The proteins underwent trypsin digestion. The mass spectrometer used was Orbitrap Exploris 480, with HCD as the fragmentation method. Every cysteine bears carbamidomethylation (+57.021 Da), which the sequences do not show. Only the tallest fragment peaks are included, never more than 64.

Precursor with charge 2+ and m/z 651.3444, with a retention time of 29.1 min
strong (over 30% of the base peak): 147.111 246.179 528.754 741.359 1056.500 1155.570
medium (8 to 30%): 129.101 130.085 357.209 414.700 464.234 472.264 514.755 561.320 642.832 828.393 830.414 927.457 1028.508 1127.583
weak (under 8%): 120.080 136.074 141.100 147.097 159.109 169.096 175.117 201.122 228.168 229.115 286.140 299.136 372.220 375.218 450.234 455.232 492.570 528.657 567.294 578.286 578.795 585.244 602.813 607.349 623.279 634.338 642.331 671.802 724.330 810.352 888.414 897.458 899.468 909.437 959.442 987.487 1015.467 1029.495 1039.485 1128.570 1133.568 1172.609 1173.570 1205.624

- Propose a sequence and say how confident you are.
  PAFRPGDSVEVK
Confidence in the match: confident

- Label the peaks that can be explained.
  y1: 147.111
y2: 246.179
y3: 375.218
y5: 561.320
y8: 830.414
y10: 1133.568
y10^2: 567.294
y11^2: 602.813
b2: 169.096
b4: 472.264
b7: 741.359
b8: 828.393
b8^2: 414.700
b9: 927.457
b9^2: 464.234
b10: 1056.500
b10^2: 528.754
b11: 1155.570
b11^2: 578.286
y1-H2O: 129.101
y1-NH3: 130.085
y2-H2O: 228.168
y3-H2O: 357.209
b4-NH3: 455.232
b7-NH3: 724.330
b9-H2O: 909.437
b10-NH3: 1039.485
a2: 141.100
a9: 899.468
a10: 1028.508
precursor-H2O^2: 642.331
precursor-NH3^2: 642.832
VE-CO internal: 201.122
VE internal: 229.115
PGDSVE internal: 585.244
imm F: 120.080

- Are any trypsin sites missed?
  Missed cleavages: none.